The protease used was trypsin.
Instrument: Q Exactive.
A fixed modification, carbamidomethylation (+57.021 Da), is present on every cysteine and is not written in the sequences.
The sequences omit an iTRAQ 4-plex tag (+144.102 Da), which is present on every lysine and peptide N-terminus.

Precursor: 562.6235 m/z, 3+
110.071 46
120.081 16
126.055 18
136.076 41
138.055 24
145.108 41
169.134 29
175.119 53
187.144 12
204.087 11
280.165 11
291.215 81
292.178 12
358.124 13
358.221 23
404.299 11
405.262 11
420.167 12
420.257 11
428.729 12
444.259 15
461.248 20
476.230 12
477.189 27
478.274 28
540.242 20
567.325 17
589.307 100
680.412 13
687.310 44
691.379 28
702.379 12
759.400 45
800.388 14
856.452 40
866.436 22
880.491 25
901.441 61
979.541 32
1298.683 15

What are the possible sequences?
SATGQPVTIFYSDR
Reliability: very high, 99%

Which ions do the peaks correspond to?
immonium F 120.081 | immonium Y 136.076 | cleaved tag 145.108 | y1 175.119 | b4 461.248 | y4 540.242 | b5 589.307 | y5 687.310 | y6 800.388 | y7 901.441

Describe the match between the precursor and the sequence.
Theoretical m/z = 562.6254, thus error = -3.3 ppm.

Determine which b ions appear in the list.
b4 and b5.

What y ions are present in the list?
y1, y4, y5, y6 and y7.

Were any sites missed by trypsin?
There are none.